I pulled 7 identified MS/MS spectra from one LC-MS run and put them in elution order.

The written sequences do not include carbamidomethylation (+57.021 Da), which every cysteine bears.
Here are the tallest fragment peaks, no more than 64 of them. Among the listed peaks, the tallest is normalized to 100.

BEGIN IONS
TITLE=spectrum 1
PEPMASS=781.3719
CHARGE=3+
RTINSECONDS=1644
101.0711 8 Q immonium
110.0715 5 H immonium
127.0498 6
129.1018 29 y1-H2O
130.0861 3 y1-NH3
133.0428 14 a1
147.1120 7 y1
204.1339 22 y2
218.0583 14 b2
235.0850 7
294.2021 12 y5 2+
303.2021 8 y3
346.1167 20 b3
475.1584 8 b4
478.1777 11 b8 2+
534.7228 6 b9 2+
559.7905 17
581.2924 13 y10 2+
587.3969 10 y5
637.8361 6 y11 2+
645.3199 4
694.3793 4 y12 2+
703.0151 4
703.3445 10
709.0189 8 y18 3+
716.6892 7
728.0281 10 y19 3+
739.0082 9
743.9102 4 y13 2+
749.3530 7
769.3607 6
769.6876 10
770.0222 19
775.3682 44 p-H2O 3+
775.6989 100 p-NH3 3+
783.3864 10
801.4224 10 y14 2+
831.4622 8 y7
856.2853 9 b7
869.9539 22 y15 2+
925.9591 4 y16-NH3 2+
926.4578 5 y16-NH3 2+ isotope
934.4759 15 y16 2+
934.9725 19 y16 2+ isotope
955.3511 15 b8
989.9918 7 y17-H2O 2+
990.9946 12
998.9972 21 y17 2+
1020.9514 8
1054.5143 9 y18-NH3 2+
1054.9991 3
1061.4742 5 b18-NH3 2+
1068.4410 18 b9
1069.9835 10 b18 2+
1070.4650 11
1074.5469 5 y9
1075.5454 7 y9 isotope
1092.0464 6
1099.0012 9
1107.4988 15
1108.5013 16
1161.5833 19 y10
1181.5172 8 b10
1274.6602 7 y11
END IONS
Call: CGQEEHDVLLSNEEDRKVGK
Confidence: secure, 99%
Backbone bonds with an ion: 16 of 19

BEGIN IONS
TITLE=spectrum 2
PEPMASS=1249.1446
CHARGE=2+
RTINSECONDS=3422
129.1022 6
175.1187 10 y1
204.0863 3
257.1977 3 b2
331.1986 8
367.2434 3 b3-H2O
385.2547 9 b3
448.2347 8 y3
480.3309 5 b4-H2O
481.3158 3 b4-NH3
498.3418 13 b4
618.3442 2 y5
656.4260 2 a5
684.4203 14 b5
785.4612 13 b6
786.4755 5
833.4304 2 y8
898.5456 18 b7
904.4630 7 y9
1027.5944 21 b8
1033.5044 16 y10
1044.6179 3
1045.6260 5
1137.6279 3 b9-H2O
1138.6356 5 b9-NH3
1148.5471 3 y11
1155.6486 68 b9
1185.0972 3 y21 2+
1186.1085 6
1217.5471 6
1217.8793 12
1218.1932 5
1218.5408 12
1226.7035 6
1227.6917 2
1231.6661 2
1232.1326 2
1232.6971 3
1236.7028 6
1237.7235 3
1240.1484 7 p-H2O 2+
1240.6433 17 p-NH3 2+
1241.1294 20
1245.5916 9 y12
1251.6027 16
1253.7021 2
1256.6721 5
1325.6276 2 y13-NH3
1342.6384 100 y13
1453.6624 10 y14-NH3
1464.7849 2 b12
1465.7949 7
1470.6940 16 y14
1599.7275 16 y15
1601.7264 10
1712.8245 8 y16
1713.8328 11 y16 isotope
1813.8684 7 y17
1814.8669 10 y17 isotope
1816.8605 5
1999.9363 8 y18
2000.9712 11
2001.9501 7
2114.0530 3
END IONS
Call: KKQIWTLEQPPDEAGSAAVCLR
Confidence: secure, 99%
Backbone bonds with an ion: 17 of 21

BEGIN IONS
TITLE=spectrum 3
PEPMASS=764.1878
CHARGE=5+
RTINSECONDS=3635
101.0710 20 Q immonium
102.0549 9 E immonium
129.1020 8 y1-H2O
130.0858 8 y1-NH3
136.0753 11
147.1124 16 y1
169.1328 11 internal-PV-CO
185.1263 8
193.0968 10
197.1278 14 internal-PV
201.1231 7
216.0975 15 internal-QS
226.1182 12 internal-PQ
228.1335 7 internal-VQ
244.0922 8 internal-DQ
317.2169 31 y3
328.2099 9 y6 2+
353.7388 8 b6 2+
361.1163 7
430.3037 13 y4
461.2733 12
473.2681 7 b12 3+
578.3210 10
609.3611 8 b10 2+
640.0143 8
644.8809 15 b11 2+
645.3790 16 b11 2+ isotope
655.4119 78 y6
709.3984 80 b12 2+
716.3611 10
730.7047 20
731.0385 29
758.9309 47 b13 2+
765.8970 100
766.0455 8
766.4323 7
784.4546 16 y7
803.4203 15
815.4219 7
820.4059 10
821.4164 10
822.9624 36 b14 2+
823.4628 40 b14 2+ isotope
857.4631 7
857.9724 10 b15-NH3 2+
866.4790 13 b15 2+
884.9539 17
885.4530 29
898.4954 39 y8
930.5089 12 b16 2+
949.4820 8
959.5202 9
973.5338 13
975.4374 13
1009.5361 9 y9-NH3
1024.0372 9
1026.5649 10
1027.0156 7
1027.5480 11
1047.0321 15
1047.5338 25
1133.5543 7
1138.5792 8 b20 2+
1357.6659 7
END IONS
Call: KRKPPVPLDWAEVQSQGEETNASDQQNEPQLGLK
Confidence: probable, 90%
Backbone bonds with an ion: 15 of 33

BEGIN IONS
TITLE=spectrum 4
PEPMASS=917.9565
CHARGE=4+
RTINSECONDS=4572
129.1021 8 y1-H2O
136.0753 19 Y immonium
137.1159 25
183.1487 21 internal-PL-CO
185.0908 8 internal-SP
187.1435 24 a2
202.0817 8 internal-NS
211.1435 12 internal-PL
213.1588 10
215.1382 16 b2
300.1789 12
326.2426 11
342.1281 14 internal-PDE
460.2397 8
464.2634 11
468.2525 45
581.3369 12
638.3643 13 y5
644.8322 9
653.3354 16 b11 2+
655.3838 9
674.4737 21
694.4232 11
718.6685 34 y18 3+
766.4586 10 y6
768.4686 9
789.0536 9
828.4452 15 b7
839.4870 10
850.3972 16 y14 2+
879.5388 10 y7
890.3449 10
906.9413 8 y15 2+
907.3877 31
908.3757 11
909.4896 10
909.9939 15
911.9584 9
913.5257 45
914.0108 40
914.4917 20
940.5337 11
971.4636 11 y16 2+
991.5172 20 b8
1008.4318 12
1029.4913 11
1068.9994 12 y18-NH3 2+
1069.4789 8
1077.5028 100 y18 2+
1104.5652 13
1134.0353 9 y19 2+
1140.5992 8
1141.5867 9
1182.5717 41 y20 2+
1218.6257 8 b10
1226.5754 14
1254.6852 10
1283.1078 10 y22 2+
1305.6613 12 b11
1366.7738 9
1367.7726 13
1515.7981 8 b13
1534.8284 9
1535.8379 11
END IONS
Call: TLQKLDEYLNSPLPDEIDENSMEDIKFSTRK
Confidence: probable, 90%
Backbone bonds with an ion: 14 of 30

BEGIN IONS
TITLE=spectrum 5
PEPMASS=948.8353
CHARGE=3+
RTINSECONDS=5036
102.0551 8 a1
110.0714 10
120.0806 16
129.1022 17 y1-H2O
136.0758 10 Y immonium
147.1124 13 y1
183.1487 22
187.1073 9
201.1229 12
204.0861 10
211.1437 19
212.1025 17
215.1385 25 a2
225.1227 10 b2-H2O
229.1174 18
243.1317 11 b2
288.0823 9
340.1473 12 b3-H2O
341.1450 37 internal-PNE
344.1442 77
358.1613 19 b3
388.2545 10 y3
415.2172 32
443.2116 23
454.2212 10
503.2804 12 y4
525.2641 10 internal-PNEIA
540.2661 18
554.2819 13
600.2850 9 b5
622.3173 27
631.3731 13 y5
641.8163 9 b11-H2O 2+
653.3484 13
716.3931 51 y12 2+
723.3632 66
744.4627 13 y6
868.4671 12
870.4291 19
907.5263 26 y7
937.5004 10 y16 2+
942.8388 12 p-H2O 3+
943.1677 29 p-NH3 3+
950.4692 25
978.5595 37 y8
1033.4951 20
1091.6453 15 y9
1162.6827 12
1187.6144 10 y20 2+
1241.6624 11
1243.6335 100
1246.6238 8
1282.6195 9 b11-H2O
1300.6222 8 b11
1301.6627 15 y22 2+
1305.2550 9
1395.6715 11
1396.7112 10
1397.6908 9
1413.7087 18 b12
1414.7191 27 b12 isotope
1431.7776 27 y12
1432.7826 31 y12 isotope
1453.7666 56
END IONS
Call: ELDLEENKLESLPNEIAYLKDLQK
Confidence: secure, 99%
Backbone bonds with an ion: 15 of 23

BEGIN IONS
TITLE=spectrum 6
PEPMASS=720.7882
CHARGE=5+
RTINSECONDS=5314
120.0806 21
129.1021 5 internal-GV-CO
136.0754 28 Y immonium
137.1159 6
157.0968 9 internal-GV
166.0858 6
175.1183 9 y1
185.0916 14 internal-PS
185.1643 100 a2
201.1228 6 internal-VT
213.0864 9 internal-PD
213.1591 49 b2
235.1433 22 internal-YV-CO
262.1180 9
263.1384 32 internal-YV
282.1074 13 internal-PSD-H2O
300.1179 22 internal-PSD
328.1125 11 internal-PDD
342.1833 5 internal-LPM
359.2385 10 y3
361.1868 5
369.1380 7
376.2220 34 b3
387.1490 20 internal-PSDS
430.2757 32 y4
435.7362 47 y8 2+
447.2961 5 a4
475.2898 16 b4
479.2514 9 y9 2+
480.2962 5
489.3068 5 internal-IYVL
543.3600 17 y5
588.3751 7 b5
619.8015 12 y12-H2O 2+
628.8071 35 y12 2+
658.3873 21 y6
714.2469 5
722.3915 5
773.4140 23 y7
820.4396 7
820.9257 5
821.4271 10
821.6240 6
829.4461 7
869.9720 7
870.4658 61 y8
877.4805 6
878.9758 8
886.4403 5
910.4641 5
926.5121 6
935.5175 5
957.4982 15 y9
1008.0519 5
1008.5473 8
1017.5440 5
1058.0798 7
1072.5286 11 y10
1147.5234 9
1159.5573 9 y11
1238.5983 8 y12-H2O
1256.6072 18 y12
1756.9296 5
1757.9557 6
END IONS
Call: VIYVLPMLTIKEDKGTGVVTSVPSDSPDDIAALR
Confidence: probable, 90%
Backbone bonds with an ion: 15 of 33

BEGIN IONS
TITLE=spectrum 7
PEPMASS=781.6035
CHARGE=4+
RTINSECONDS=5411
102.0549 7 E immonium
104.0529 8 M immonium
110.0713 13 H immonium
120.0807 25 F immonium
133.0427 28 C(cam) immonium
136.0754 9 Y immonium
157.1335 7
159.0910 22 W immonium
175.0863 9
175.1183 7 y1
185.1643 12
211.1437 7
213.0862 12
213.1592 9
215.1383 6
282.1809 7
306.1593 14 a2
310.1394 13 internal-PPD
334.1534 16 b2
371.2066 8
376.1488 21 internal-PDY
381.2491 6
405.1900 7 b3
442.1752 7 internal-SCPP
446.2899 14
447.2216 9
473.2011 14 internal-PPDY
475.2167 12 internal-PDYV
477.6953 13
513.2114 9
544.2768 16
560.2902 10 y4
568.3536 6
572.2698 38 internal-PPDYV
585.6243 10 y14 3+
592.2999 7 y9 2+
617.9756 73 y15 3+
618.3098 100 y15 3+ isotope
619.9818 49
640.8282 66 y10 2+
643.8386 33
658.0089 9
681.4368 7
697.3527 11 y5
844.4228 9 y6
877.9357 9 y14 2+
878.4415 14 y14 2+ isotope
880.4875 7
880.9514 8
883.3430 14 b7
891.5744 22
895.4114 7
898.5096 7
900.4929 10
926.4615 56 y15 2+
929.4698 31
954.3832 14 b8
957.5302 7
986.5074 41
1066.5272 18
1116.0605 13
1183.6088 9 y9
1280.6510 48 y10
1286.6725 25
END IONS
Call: FWASMMEAASCPPDYVPPEIFHFHTR
Confidence: probable, 90%
Backbone bonds with an ion: 12 of 25

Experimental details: The biological material was derived from Homo sapiens. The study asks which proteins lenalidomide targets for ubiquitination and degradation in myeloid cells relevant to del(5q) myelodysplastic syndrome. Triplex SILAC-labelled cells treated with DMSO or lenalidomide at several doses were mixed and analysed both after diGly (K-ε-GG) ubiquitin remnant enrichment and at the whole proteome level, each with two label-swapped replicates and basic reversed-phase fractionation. Digestion was done with trypsin. MS/MS fragmentation: HCD.